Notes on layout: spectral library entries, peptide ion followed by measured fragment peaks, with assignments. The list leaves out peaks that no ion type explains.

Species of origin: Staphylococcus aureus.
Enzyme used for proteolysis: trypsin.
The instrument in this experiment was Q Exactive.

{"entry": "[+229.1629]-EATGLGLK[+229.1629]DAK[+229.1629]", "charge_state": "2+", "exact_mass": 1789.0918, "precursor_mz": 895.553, "data": [[230.170,512,"tag ion"],[331.218,98,"a1+"],[359.213,270,"b1+"],[376.276,160,"y1+"],[402.255,56,"a2+"],[430.250,207,"b2+"],[447.313,839,"y2+"],[503.303,31,"a3+"],[516.845,23,"y5++"],[531.297,154,"b3+"],[562.340,127,"y3+"],[588.319,165,"b4+"],[601.898,47,"y7++"],[643.398,33,"int GLK[+229.1629]D"],[701.403,184,"b5+"],[716.450,238,"y10++"],[758.424,114,"b6+"],[843.513,28,"a7+"],[871.508,86,"b7+"],[919.597,135,"y4+"],[1032.682,56,"y5+"],[1089.704,362,"y6+"],[1200.771,26,"a8+"],[1202.794,72,"y7+"],[1228.766,154,"b8+"],[1259.811,291,"y8+"],[1343.794,999,"b9+"],[1360.857,254,"y9+"],[1414.829,119,"b10+"],[1431.892,194,"y10+"]]}
Match confidence: 0.99

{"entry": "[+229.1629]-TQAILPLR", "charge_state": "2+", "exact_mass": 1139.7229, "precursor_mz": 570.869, "data": [[112.087,62,"R-NH3 immonium"],[158.092,91,"y1-NH3+"],[175.119,948,"y1+"],[183.149,200,"int LP-CO"],[200.103,25,"int QA"],[211.144,167,"int LP"],[230.170,422,"tag ion"],[271.176,100,"y2-NH3+"],[303.223,114,"a1+"],[313.187,64,"int QAI"],[331.218,184,"b1+"],[368.229,497,"y3-NH3+"],[385.256,210,"y3+"],[431.281,37,"a2+"],[441.268,23,"b2-H2O+"],[459.276,223,"b2+"],[481.314,97,"y4-NH3+"],[498.340,90,"y4+"],[502.318,114,"a3+"],[530.313,730,"b3+"],[611.424,103,"y5+"],[615.402,150,"a4+"],[625.386,16,"b4-H2O+"],[643.397,999,"b4+"],[682.461,177,"y6+"],[728.487,77,"a5+"],[738.470,20,"b5-H2O+"],[756.481,821,"b5+"],[810.519,249,"y7+"],[853.534,57,"b6+"],[966.621,81,"b7+"]]}
Match confidence: 0.99

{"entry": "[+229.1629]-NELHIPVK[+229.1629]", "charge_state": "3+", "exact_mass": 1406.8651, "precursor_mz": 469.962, "data": [[110.071,999,"H immonium"],[169.133,88,"int PV-CO"],[197.128,20,"int PV"],[223.155,27,"int LH-CO"],[230.170,102,"tag ion"],[251.150,21,"int LH"],[344.213,41,"b1+"],[376.275,396,"y1+"],[445.260,49,"a2+"],[473.255,474,"b2+"],[475.343,191,"y2+"],[554.386,12,"y3-H2O+"],[558.344,85,"a3+"],[572.396,859,"y3+"],[586.339,959,"b3+"],[685.480,28,"y4+"],[695.403,273,"a4+"],[723.397,416,"b4+"]]}
Match confidence: 0.99

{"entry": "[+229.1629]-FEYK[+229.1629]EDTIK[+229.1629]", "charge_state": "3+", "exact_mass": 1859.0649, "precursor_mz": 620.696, "data": [[102.055,41,"E immonium"],[230.170,999,"tag ion"],[349.243,106,"a1+"],[376.276,440,"y1+"],[377.238,167,"b1+"],[478.286,94,"a2+"],[489.360,140,"y2+"],[506.281,264,"b2+"],[590.407,592,"y3+"],[641.350,38,"a3+"],[669.344,76,"b3+"],[677.352,30,"b7-H2O++"],[705.434,142,"y4+"],[733.419,36,"y8-H2O++"],[765.397,36,"int YK[+229.1629]ED"],[834.476,140,"y5+"],[998.606,45,"a4+"],[1026.602,77,"b4+"],[1127.649,53,"a5+"],[1155.644,99,"b5+"],[1191.736,79,"y6+"],[1270.671,874,"b6+"],[1354.799,206,"y7+"],[1371.721,190,"b7+"],[1483.839,159,"y8+"]]}
Match confidence: 0.99

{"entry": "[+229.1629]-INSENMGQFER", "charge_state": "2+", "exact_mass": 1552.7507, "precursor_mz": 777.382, "data": [[101.071,85,"Q immonium"],[102.054,48,"E immonium"],[104.053,98,"M immonium"],[112.087,75,"R-NH3 immonium"],[120.081,193,"F immonium"],[158.092,86,"y1-NH3+"],[175.119,576,"y1+"],[186.087,51,"int GQ"],[230.170,999,"tag ion"],[249.123,49,"int FE-CO"],[277.118,79,"int FE"],[287.135,63,"y2-NH3+"],[304.162,51,"y2+"],[315.259,334,"a1+"],[343.254,304,"b1+"],[434.204,120,"y3-NH3+"],[445.169,35,"int NSEN"],[451.230,59,"y3+"],[457.297,160,"b2+"],[516.335,51,"a3+"],[544.329,89,"b3+"],[636.310,116,"y5+"],[645.376,82,"a4+"],[673.372,231,"b4+"],[759.422,45,"a5+"],[767.351,93,"y6+"],[768.377,101,"prec-H2O++"],[768.870,269,"prec-NH3++"],[787.414,420,"b5+"],[864.367,86,"y7-NH3+"],[881.393,241,"y7+"],[890.459,77,"a6+"],[918.456,171,"b6+"],[975.477,220,"b7+"],[1010.436,84,"y8+"],[1075.542,87,"a8+"],[1097.468,170,"y9+"],[1103.535,271,"b8+"],[1194.484,127,"y10-NH3+"],[1211.511,565,"y10+"],[1250.604,66,"b9+"]]}
Match confidence: 0.99